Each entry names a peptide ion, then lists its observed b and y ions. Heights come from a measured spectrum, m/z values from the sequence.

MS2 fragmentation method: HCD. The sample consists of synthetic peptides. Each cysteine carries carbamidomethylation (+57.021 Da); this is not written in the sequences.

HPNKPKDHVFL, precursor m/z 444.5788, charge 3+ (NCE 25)
132.102	12	y1
235.119	10	b2
279.170	48	y2
378.239	1	y3
409.219	4	b7 2+
428.240	3	y7 2+
477.257	1	b4
477.749	30	b8 2+
527.283	100	b9 2+
549.309	2	y9 2+
597.835	39	y10 2+
600.817	24	b10 2+
817.432	2	b7
855.472	3	y7

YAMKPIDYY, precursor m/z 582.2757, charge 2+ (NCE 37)
182.081	100	y1
235.108	82	b2
345.145	24	y2
366.148	14	b3
410.207	2	b7 2+
460.171	4	y3
494.243	11	b4
591.296	6	b5
670.308	37	y5
704.380	6	b6
798.403	10	y6
819.407	29	b7
929.444	4	y7
982.470	4	b8
1000.481	3	y8

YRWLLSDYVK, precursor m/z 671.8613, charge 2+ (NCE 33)
147.113	30	y1
246.181	14	y2
320.172	5	b2
409.245	12	y3
467.743	5	b7 2+
506.251	1	b3
524.271	2	y4
549.274	1	b8 2+
590.330	1	y9 2+
611.304	4	y5
619.335	8	b4
724.388	3	y6
732.419	9	b5
819.451	3	b6
837.472	3	y7
934.478	100	b7
1023.551	5	y8
1097.542	50	b8
1196.610	19	b9

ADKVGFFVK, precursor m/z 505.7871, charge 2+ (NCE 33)
147.113	72	y1
187.071	9	b2
246.181	32	y2
315.166	10	b3
383.200	1	b7 2+
393.250	18	y3
412.755	35	y7 2+
414.235	28	b4
470.269	16	y8 2+
471.256	3	b5
540.318	10	y4
597.340	100	y5
618.325	15	b6
696.408	92	y6
765.393	19	b7
824.503	21	y7
864.461	9	b8
939.530	5	y8

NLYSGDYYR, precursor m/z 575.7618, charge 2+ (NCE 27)
175.119	3	y1
228.134	43	b2
338.182	2	y2
391.198	22	b3
462.198	4	y7 2+
478.230	1	b4
501.246	11	y3
616.273	3	y4
673.294	18	y5
760.326	62	y6
923.389	100	y7
1036.473	1	y8

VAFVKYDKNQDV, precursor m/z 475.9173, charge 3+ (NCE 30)
118.086	15	y1
171.113	43	b2
233.113	9	y2
318.181	14	b3
361.172	4	y3
505.251	45	y8 2+
554.785	18	y9 2+
603.310	8	y5
628.320	69	y10 2+
654.833	7	b11 2+
663.838	100	y11 2+
718.337	18	y6
881.400	42	y7
1009.495	35	y8
1108.563	5	y9

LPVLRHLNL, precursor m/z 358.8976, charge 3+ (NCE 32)
132.102	39	y1
211.144	7	b2
246.145	17	y2
310.213	11	b3
358.732	35	b6 2+
472.295	7	b8 2+
481.301	9	y8 2+
496.288	8	y4
579.398	6	b5
652.389	44	y5
716.457	34	b6
765.473	100	y6
864.541	64	y7

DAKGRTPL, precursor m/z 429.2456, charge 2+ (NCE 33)
132.102	2	y1
187.071	4	b2
229.155	17	y2
330.202	3	y3
336.214	33	y6 2+
363.698	2	b7 2+
371.732	37	y7 2+
486.303	4	y4
528.289	2	b5
543.325	100	y5
629.337	3	b6
671.420	33	y6
742.457	5	y7

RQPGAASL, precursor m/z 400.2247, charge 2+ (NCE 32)
132.102	74	y1
219.134	70	y2
220.124	9	b4 2+
255.643	5	b5 2+
285.167	36	b2
291.161	3	b6 2+
334.677	4	b7 2+
382.220	2	b3
439.241	30	b4
510.278	92	b5
515.282	2	y6
581.315	100	b6
668.347	49	b7

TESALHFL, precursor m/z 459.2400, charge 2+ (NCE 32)
132.102	4	y1
231.098	85	b2
279.170	22	y2
300.679	3	y5 2+
318.130	8	b3
320.158	5	b6 2+
389.167	3	b4
393.693	3	b7 2+
416.229	100	y3
502.251	3	b5
529.313	27	y4
600.350	14	y5
639.310	5	b6
687.382	81	y6
816.425	10	y7

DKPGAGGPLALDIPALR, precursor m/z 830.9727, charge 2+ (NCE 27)
175.119	2	y1
244.129	2	b2
456.293	7	y4
469.241	2	b5
526.262	1	b6
569.377	17	y5
583.283	2	b7
684.404	3	y6
709.412	100	y15 2+
773.459	9	y16 2+
797.488	4	y7
864.457	2	b10
868.525	3	y8
1078.662	5	y10
1092.568	7	b12
1135.683	3	y11
1192.705	6	y12
1205.652	2	b13
1263.742	1	y13
1320.763	2	y14
1417.816	5	y15

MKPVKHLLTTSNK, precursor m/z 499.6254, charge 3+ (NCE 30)
147.113	5	y1
260.143	11	b2
261.156	3	y2
348.188	1	y3
417.755	1	b7 2+
449.235	3	y4
457.259	6	y8 2+
521.306	10	y9 2+
550.283	8	y5
570.840	4	y10 2+
619.367	100	y11 2+
663.367	10	y6
683.414	5	y12 2+
776.451	8	y7
913.510	14	y8
1041.605	5	y9

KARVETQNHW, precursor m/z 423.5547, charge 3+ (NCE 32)
205.097	36	y1
292.679	4	b5 2+
342.156	42	y2
343.156	7	y5 2+
343.203	13	b6 2+
407.233	5	b7 2+
456.199	9	y3
464.254	7	b8 2+
532.783	9	b9 2+
535.262	8	y8 2+
570.781	100	y9 2+
584.258	7	y4
584.352	7	b5
813.458	13	b7
913.416	4	y7
927.501	31	b8

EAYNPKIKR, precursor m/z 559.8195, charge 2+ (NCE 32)
175.119	24	y1
201.087	16	b2
303.214	9	y2
321.227	20	y5 2+
364.150	8	b3
378.248	16	y6 2+
416.298	12	y3
459.780	27	y7 2+
495.298	18	y8 2+
544.393	6	y4
641.446	100	y5
755.489	33	y6
816.425	4	b7
918.552	22	y7
944.520	4	b8